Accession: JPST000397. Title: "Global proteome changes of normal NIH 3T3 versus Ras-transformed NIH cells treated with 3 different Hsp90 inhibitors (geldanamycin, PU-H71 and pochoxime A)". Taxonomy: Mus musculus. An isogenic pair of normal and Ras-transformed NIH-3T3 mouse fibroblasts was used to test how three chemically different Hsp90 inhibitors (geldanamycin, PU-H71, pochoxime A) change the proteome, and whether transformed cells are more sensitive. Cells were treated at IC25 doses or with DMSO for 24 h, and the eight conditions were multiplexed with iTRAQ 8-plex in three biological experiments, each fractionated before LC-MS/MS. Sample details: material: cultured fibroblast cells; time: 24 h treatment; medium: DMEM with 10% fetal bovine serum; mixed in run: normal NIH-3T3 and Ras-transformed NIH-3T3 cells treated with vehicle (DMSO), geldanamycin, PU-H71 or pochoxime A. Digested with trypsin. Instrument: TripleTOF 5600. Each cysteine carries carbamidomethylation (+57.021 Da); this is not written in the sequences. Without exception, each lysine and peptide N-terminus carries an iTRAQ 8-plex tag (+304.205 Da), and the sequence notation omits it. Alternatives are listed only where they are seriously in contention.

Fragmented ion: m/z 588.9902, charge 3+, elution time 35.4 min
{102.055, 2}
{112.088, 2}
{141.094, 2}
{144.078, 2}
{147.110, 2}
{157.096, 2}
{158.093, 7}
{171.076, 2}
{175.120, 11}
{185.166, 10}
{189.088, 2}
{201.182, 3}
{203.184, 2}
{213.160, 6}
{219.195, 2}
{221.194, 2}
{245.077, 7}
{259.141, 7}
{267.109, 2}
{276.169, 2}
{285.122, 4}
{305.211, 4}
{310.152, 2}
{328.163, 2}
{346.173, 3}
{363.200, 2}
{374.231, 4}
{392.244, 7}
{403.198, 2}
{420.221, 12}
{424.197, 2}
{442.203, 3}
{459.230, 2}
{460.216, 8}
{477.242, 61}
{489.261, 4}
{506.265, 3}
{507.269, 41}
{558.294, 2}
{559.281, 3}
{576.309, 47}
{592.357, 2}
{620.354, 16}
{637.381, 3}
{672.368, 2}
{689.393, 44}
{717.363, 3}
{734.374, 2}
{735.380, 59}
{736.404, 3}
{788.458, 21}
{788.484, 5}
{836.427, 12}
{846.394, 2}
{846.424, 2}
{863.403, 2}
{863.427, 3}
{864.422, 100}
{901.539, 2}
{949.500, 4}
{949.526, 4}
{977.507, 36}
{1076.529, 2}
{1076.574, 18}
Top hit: SDIDEIVLVGGSTR
ID confidence: 99%
Formula: C68[13C]7H129N20[15N]O27 | Calculated mass: 1763.9572 Da | Mass error: -4.8 ppm | Bond coverage: 13 of 13 | Taxon: Mus musculus | Neutral mass: 1763.949 Da | Order taken from the database: none
Fragment ions: 175.120 y1 | 276.169 y2 | 363.200 y3 | 420.221 y4 | 477.242 y5 | 576.309 y6 | 689.393 y7 | 788.458 y8 | 901.539 y9 | 392.244 b1 | 507.269 b2 | 620.354 b3 | 735.380 b4 | 864.422 b5 | 977.507 b6 | 1076.574 b7 | 158.093 y1-NH3 | 259.141 y2-NH3 | 346.173 y3-NH3 | 403.198 y4-NH3 | 459.230 y5-H2O | 460.216 y5-NH3 | 558.294 y6-H2O | 559.281 y6-NH3 | 672.368 y7-NH3 | 489.261 b2-H2O | 717.363 b4-H2O | 846.424 b5-H2O | 592.357 a3 | 836.427 a5 | 157.096 int(VG) | 171.076 int(ST-H2O) | 185.166 int(IV-CO) | 189.088 int(ST) | 213.160 int(IV) | 245.077 int(DE) | 102.055 E immonium | 112.088 R-NH3 immonium | 305.211 intact tag